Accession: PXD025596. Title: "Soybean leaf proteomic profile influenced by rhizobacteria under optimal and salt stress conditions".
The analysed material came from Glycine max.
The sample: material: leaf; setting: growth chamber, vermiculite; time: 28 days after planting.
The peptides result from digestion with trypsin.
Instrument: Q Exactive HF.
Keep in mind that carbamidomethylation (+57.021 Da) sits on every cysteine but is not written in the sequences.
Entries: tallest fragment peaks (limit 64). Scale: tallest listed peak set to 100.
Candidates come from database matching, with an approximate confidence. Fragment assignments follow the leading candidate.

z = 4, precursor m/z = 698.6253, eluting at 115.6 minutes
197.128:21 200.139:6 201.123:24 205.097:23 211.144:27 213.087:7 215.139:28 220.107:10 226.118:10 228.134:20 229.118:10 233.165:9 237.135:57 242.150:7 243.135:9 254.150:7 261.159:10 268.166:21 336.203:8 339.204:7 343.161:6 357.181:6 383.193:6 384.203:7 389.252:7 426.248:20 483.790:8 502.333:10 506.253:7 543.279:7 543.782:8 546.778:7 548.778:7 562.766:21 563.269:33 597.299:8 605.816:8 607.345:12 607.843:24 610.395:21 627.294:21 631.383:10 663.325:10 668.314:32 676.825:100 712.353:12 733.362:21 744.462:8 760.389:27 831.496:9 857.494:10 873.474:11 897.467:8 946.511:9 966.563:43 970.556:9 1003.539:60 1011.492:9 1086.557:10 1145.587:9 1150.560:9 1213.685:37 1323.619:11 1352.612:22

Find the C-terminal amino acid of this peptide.
The residue is lysine (K).

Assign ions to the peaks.
| m/z | ion |
|---|---|
| 676.825 | b11^2+ |
| 1003.539 | y9 |
| 237.135 | b2 |
| 1213.685 | y11 |
| 668.314 | b11-17^2+ |
| 215.139 | internal LE-28 |
| 211.144 | internal LP |
| 201.123 | internal SL |
| 1352.612 | b11 |
| 268.166 | internal PIG |
| 733.362 | b12^2+ |
| 562.766 | b9^2+ |
| 228.134 | internal NL |
| 607.345 | y11^2+ |
| 631.383 | y5 |
| 229.118 | internal LD |
| 502.333 | y4 |
| 1145.587 | b20^2+ |
| 243.135 | internal LE |
| 946.511 | y8 |
| 831.496 | y7 |
| 744.462 | y6 |
| 336.203 | b3 |
| 389.252 | y3 |
| 384.203 | b6^2+ |
| 200.139 | internal NL-28 |
| 383.193 | internal PIGD |
| 343.161 | internal NLD |

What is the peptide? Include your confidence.
VHVFHFDQNLDLLPIGDSLELNKK 99%

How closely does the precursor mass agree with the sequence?
Expected m/z 698.6249; deviation +0.6 ppm.

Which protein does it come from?
Apyrase (LOC100784833, A0A368UK88), residues 62 to 85.